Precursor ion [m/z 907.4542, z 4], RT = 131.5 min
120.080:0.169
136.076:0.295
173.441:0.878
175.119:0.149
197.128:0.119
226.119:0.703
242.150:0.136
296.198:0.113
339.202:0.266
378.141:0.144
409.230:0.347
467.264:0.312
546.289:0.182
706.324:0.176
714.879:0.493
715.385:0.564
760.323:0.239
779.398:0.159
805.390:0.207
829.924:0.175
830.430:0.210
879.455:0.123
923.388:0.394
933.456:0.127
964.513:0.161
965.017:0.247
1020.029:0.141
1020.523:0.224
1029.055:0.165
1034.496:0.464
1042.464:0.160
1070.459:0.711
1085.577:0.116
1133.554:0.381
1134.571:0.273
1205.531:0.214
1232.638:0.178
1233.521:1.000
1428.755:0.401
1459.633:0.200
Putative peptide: (pyro)-QEHPGLDYFYPQLQLGVTEPVVVTQVC(cam)HPHR [0.99]
Modified residues: cyclisation to pyroglutamate on the N-terminus and carbamidomethylation on C27 | Calculated monoisotopic mass: 3625.7776 Da | Error: +2.8 ppm | Matched intensity: 85% | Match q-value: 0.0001 | Source protein: Tudor domain-containing protein 6 (Tdrd6, P61407) | Species: Mus musculus | Measured neutral mass: 3625.788 Da | Residues whose order the peaks leave open: Q1-H3, P4-D7, P11-Q14, L15-G16, P20-V21, T24-Q25, P29-H30
Interpreted peaks:
120.080:0.169 <imm F>
136.076:0.295 <imm Y>
173.441:0.878 <?>
175.119:0.149 <y1>
197.128:0.119 <internal PV>
226.119:0.703 <internal PQ>
242.150:0.136 <internal QL>
296.198:0.113 <internal PVV>
339.202:0.266 <internal PQL>
378.141:0.144 <b3>
409.230:0.347 <y3>
467.264:0.312 <internal PQLQ>
546.289:0.182 <y4>
706.324:0.176 <y5>
714.879:0.493 <y12^2+>
715.385:0.564 <y12^2+ isotope>
760.323:0.239 <b7>
779.398:0.159 <y13^2+>
805.390:0.207 <y6>
829.924:0.175 <y14^2+>
830.430:0.210 <y14^2+ isotope>
879.455:0.123 <y15^2+>
923.388:0.394 <b8>
933.456:0.127 <?>
964.513:0.161 <y17^2+>
965.017:0.247 <y17^2+ isotope>
1020.029:0.141 <y18-NH3^2+>
1020.523:0.224 <y18-NH3^2+ isotope>
1029.055:0.165 <?>
1034.496:0.464 <y8>
1042.464:0.160 <a9>
1070.459:0.711 <b9>
1085.577:0.116 <?>
1133.554:0.381 <y9>
1134.571:0.273 <?>
1205.531:0.214 <a10>
1232.638:0.178 <y10>
1233.521:1.000 <b10>
1428.755:0.401 <y12>
1459.633:0.200 <?>

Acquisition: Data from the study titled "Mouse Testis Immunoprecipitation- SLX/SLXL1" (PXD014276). Derived from Mus musculus. Experimental condition: material: testis lysate; treatment: SLX/SLXL1 antibody immunoprecipitation. The peptides come from proteins digested with trypsin. Fragmentation by HCD.